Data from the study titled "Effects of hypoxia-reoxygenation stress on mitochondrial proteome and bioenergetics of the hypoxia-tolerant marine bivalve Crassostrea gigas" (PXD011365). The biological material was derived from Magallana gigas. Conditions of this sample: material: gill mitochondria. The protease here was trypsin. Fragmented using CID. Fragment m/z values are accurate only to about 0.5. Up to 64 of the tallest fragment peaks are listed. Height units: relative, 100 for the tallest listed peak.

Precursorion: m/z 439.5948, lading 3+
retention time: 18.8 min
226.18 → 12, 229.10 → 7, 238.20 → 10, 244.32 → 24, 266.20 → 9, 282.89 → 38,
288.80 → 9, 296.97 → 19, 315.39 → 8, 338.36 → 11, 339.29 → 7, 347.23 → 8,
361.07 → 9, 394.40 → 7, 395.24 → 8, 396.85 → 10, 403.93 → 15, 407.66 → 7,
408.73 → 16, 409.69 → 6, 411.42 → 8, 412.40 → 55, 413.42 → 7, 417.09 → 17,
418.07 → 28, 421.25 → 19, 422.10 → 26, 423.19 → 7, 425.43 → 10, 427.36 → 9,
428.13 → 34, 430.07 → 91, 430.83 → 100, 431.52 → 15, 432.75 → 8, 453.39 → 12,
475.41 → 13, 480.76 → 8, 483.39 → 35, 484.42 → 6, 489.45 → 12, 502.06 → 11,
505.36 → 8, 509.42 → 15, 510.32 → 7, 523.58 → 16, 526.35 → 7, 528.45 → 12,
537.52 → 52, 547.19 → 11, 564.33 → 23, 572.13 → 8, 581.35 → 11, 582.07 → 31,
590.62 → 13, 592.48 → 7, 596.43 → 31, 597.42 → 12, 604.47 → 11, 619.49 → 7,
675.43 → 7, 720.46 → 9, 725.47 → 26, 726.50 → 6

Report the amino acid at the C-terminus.
Lysine (K).

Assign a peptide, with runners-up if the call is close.
#1 HQKVVEIAPAPK | very high

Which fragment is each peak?
412.40  y4
537.52  b10++
483.39  y5
596.43  y6
418.07  b7++
725.47  y7
244.32  y2
590.62  y11++
453.39  b8++ or y9-H2O++
597.42  y6 M+1
502.06  b9++
238.20  a2
266.20  b2
315.39  y3
526.35  y10++
413.42  y4 M+1
592.48  b5
726.50  y7 M+1
484.42  y5 M+1

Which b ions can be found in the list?
b2, b5, b7, b9 and b10.